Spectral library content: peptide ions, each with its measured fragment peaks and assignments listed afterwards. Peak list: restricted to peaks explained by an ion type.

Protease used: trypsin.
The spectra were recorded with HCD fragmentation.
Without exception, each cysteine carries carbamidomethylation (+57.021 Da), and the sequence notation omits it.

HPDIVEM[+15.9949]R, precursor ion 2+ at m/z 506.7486
{158.092, 34}(y1-NH3) {175.119, 198}(y1) {217.108, 50}(b2-H2O) {235.119, 559}(b2) {258.156, 331}(y2-CH4SO) {322.154, 96}(y2) {326.170, 98}(PDI internal) {332.136, 287}(b3-H2O) {406.220, 214}(y7-CH4SO^2+) {438.221, 93}(y7^2+)
{474.750, 177}(parent-CH4SO^2+) {486.269, 77}(y4-CH4SO) {497.740, 311}(parent-H2O^2+) {550.269, 75}(y4) {599.350, 550}(y5-CH4SO) {663.350, 227}(y5) {673.329, 82}(b6-H2O) {778.380, 246}(y6) {811.432, 999}(y7-CH4SO) {875.429, 409}(y7)
P(correct): 99%

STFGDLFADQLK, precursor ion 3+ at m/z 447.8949
{147.113, 105}(y1) {161.092, 129}(a2) {171.076, 34}(b2-H2O) {177.103, 21}(FG-CO internal) {187.071, 42}(AD internal) {189.087, 106}(b2) {191.118, 80}(FA-CO internal) {205.097, 91}(FG internal) {219.112, 40}(FA internal) {221.128, 76}(TF-CO internal)
{244.093, 234}(DQ internal) {249.123, 35}(TF internal) {260.197, 202}(y2) {286.140, 25}(GDL internal) {315.130, 341}(ADQ internal) {318.146, 84}(b3-H2O) {320.124, 497}(FGD internal) {370.244, 138}(y3-H2O) {371.228, 196}(y3-NH3) {388.256, 135}(y3)
{393.176, 20}(b4) {428.216, 63}(ADQL internal) {433.207, 31}(FGDL internal) {462.199, 38}(FADQ internal) {486.259, 38}(y4-NH3) {490.193, 130}(b5-H2O) {503.282, 389}(y4) {508.206, 111}(b5) {574.319, 999}(y5) {603.279, 32}(b6-H2O)
{621.288, 44}(b6) {721.387, 275}(y6) {1006.522, 28}(y9)
P(correct): 99%

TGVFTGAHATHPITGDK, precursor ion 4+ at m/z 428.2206
{147.113, 281}(y1) {157.097, 159}(GV internal) {159.076, 384}(b2) {209.104, 137}(AH internal) {244.128, 158}(y2-H2O) {262.139, 94}(y2) {266.124, 144}(GAH internal) {315.676, 367}(y6^2+) {319.161, 199}(y3) {367.173, 101}(TGAH internal)
{420.207, 728}(y4) {435.888, 140}(y13^3+) {463.236, 103}(b10-H2O^2+) {484.236, 181}(PITGD internal) {484.915, 118}(y14^3+) {485.247, 174}(y14^3+ isotope) {529.776, 96}(y10-H2O^2+) {533.290, 187}(y5) {538.777, 308}(y10^2+) {574.297, 104}(y11^2+)
{602.807, 315}(y12^2+) {630.351, 999}(y6) {653.330, 425}(y13^2+) {726.862, 219}(y14^2+) {749.387, 103}(y7-H2O) {767.407, 117}(y7) {868.450, 332}(y8) {939.484, 323}(y9)
P(correct): 99%